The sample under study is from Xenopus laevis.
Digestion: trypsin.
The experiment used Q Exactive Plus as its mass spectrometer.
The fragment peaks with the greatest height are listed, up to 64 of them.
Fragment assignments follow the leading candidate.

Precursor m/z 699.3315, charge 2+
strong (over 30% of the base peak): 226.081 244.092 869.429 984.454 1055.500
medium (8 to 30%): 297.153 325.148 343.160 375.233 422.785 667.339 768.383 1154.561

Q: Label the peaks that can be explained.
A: y3 at 375.23, y5 at 667.34, y6 at 768.38, y7 at 869.43, y8 at 984.45, y9 at 1055.50, y10 at 1154.56, b2 at 244.09, b3 at 343.16, b2-H2O at 226.08, b3-H2O at 325.15

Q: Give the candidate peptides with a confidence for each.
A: ENVADTTYEVTR
Estimated probability: 0.99
Also possible: nothing close

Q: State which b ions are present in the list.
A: b2 and b3.

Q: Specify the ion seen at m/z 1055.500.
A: The peak at m/z 1055.500 is y9: the last 9 residues (ADTTYEVTR), charge 1+.

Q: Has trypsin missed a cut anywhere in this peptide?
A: Zero missed sites.